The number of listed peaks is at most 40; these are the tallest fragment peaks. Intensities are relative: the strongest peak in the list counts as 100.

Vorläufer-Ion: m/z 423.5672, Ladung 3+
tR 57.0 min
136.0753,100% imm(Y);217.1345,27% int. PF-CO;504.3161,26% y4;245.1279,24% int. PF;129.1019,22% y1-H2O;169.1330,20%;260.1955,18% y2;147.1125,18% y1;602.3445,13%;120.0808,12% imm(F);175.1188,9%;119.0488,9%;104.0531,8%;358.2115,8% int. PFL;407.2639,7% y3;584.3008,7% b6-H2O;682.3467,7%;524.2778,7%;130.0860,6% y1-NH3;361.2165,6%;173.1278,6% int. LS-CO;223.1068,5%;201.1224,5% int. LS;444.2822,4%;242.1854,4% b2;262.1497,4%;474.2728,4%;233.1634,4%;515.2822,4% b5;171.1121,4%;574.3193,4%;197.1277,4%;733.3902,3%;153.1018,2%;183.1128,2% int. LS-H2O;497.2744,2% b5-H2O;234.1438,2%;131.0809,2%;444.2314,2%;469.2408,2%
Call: KLSDASYPFLK [confident, 99%]
Calculated monoisotopic mass: 1267.6812 Da
Intensity explained: 71%
Cleavages seen: 6 of 10
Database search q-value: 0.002
From protein: Peridinin-chlorophyll a-binding protein (PCP, A0A2U8YM09)
Residues: 225-235
Precursor neutral mass: 1267.680 Da
Order not fixed by the main ion series: K1-L2, S3-A5, S6-Y7

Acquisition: Sampled organism(s): Prorocentrum donghaiense. Conditions of this sample: material: cells (field phytoplankton); setting: coastal sea, dinoflagellate bloom area; extract: tryptic peptides, high-pH reversed-phase fraction. Enzyme: trypsin. Precursors were fragmented using HCD; instrument: Q Exactive HF.